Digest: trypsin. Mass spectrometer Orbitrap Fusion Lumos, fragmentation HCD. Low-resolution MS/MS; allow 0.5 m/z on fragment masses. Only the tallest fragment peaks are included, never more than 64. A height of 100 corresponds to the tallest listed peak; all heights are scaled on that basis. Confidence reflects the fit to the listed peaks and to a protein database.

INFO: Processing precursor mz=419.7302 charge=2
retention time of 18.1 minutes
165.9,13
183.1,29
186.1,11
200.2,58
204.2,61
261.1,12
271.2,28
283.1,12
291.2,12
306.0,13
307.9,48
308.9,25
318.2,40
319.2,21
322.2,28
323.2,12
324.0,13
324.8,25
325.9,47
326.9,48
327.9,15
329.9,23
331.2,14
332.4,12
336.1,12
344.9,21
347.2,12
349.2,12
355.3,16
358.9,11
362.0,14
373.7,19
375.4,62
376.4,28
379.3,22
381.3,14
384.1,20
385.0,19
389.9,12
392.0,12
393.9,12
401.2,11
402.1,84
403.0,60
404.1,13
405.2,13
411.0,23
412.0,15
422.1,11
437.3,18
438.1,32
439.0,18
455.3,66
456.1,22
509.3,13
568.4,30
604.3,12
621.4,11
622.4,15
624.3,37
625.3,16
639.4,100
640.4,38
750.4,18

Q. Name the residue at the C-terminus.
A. Lysine (K)

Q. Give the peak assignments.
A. 261.1 (y2), 318.2 (y3), 455.3 (y4), 568.4 (y5), 639.4 (y6), 200.2 (b2), 271.2 (b3), 622.4 (y6-NH3), 750.4 (y7-NH3), 183.1 (b2-NH3), 411.0 (precursor-H2O 2+), 456.1 (y4 isotope), 640.4 (y6 isotope)

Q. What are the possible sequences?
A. AQAIHGNK (near certain)

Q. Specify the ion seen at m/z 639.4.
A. Identity of m/z 639.4: y6 - the last 6 residues (AIHGNK), charge 1+.

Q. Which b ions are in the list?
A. b2 and b3.